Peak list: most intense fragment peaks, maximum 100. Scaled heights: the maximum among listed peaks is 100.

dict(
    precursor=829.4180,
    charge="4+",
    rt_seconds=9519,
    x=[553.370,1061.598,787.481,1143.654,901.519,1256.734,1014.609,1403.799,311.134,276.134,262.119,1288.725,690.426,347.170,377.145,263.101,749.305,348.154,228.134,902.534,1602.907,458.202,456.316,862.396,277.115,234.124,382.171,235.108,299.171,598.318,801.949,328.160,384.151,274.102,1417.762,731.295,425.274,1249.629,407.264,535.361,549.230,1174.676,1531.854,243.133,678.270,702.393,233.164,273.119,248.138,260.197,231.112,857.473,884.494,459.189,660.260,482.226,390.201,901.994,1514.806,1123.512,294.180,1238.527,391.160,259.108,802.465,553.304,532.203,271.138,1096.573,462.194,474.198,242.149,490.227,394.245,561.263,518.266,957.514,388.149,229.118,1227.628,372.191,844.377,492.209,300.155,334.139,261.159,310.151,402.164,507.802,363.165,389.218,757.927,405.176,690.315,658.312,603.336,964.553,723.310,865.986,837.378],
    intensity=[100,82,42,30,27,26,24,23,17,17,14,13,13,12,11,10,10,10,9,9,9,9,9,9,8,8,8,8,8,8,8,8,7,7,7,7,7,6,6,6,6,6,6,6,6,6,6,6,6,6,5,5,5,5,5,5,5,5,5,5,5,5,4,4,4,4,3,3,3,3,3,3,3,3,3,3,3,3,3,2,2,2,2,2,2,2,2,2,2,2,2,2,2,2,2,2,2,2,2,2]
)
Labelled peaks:
* 260.20 = y2
* 456.32 = y4
* 553.37 = y5
* 690.43 = y6
* 787.48 = y7
* 394.25 = y7^2
* 901.52 = y8
* 1014.61 = y9
* 507.80 = y9^2
* 1143.65 = y10
* 1256.73 = y11
* 1403.80 = y12
* 702.39 = y12^2
* 1531.85 = y13
* 1602.91 = y14
* 801.95 = y14^2
* 865.99 = y15^2
* 1096.57 = y19^2
* 274.10 = b3
* 402.16 = b4
* 549.23 = b5
* 678.27 = b6
* 749.31 = b7
* 862.40 = b8
* 1123.51 = b10
* 1238.53 = b11
* 884.49 = y8-NH3
* 757.93 = y13-NH3^2
* 857.47 = y15-NH3^2
* 384.15 = b4-H2O
* 532.20 = b5-NH3
* 660.26 = b6-H2O
* 731.30 = b7-H2O
* 844.38 = b8-H2O
* 228.13 = internal LN
* 233.16 = internal FL-CO
* 234.12 = internal NF-CO
* 235.11 = internal FD-CO
* 243.13 = internal LE
* 248.14 = internal QF-CO
* 259.11 = internal FE-H2O
* 261.16 = internal FL
* 262.12 = internal NF
* 263.10 = internal FD
* 271.14 = internal AQA
* 276.13 = internal QF
* 277.12 = internal FE
* 294.18 = internal PPV
* 299.17 = internal ALN
* 328.16 = internal QAQ
* 347.17 = internal FQA
* 348.15 = internal FEA
* 363.17 = internal SQF
* 372.19 = internal FLE-H2O
* 377.15 = internal NFD
* 389.22 = internal QFL
* 390.20 = internal FLE
* 391.16 = internal DFQ
* 405.18 = internal QFE
* 407.26 = internal PPVL
* 462.19 = internal DFQA
* 490.23 = internal LNFD
* 492.21 = internal ESQF
Best hit: GESQFEALNFDFQAQAQFLELNPHPPVLK, probability 99%
Modified residues: none; Theoretical neutral mass: 3313.6408 Da; Error: +0.6 ppm; Cleavages seen: 21 of 28
Probable second peptide in the scan: AAVENLPTFLVELSR/2 at m/z 829.96, with b3 242.15, b6 598.32, y9 1061.60, y10 1174.68, y11 1288.73, y12 1417.76

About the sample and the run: Peptides were produced with trypsin as the protease. Mass spectrometer used: Q Exactive Plus.